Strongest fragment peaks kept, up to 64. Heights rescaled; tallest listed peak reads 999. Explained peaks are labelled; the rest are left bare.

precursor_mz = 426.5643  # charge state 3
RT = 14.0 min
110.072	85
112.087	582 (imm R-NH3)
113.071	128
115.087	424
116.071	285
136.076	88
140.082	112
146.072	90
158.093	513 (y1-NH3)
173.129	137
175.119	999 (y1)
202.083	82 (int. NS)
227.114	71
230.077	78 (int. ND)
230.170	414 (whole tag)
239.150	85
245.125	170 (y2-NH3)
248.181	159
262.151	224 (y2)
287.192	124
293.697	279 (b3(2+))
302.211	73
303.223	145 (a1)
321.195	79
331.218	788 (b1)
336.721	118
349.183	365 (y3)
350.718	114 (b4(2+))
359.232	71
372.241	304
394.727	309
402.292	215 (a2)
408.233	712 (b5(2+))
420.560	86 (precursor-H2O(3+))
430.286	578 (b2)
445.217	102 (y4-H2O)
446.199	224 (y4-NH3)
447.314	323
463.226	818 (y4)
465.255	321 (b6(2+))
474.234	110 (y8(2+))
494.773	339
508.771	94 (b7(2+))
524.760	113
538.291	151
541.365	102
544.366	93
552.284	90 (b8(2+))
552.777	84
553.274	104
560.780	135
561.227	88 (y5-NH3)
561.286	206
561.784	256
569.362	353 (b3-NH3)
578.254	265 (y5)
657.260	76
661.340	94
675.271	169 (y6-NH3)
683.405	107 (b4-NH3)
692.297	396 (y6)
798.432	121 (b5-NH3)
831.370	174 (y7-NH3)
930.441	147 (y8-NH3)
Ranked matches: {"(tmt)-TVRNDNSSR": "99%"}
Mods: a TMT 6/10/11-plex tag on the N-terminus; Formula: C47[13C]4H89N18[15N]O19; Precursor mass error: +1.9 ppm; Matched intensity: 67%; Bonds covered: 8 of 8; Measured neutral mass: 1276.671 Da; Stretches of unproven order: none

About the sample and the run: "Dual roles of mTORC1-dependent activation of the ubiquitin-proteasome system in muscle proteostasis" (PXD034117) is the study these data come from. The specimen is from Mus musculus. Conditions of this sample: material: skeletal muscle. Proteins were digested with trypsin. Run on Q Exactive HF.